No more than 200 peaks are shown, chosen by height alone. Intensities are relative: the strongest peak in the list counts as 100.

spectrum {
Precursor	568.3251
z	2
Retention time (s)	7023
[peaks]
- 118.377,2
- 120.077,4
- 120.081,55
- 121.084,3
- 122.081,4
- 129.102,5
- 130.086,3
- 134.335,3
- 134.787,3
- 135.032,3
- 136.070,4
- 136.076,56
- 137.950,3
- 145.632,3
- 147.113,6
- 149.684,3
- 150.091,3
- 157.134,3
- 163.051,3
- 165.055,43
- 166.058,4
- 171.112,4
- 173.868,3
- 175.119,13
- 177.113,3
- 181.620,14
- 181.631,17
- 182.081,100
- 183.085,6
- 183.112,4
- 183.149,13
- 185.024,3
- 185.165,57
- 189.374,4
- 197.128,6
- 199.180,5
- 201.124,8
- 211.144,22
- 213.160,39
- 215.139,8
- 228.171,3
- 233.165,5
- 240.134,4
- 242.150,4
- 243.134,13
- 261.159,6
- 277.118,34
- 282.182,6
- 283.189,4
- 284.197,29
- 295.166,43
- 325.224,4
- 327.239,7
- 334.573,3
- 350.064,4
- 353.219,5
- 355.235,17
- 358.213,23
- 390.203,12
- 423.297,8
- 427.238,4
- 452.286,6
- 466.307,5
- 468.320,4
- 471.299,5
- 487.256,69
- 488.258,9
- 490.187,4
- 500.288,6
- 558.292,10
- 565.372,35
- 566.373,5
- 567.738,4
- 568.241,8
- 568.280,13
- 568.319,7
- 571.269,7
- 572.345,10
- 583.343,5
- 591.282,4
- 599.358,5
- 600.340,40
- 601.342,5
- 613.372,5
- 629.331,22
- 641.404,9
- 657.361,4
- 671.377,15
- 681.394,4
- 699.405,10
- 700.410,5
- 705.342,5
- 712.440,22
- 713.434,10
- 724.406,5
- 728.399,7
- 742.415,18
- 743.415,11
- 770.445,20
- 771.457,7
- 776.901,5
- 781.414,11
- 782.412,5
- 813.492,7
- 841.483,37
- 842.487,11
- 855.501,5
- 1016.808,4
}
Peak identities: 182.081 = y1 +Y, 295.166 = y2 +L, 781.414 = y6, 213.160 = b2 +LV, 284.197 = b3 +A, 355.235 = b4 +A, 452.286 = b5 +P, 565.372 = b6 +L, 712.440 = b7 +F, 841.483 = b8 +E, 185.165 = a2, 327.239 = a4, 813.492 = a8, 171.112 = int(VA), 183.149 = int(PL-CO), 211.144 = int(PL), 215.139 = int(EL-CO), 233.165 = int(LF-CO), 240.134 = int(AAP), 242.150 = int(VAA), 243.134 = int(EL), 261.159 = int(LF), 277.118 = int(FE), 282.182 = int(APL), 353.219 = int(AAPL), 358.213 = int(PLF), 390.203 = int(LFE), 487.256 = int(PLFE), 600.340 = int(PLFEL), 120.081 = immonium F, 136.076 = immonium Y, 121.084 = immonium F 13C, 183.085 = y1 13C, 488.258 = int(PLFE) 13C, 566.373 = b6 13C, 601.342 = int(PLFEL) 13C, 782.412 = y6 13C, 842.487 = b8 13C
Candidates:
  LVAAPLFELY, 99%
Formula: C57H86N10O14
Mass error: +2.8 ppm
Explained intensity: 63%
Cleavages seen: 8 of 9
Protein's organism: Cricetulus griseus
Neutral mass: 1134.636 Da
Residues whose order the peaks leave open: L1-V2

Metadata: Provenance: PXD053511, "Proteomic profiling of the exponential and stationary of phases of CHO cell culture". The sample derives from Cricetulus griseus. Experimental condition: strain: CHO-K1GS (non-antibody producing); material: cell pellet; medium: CD FortiCHO with 4 mM L-glutamine; treatment: cycloheximide before harvest; dose: 100 µg/ml for 5 min; time: 96 h (exponential phase). The proteins had been digested by trypsin. Instrument: Orbitrap Eclipse (fragmentation by HCD).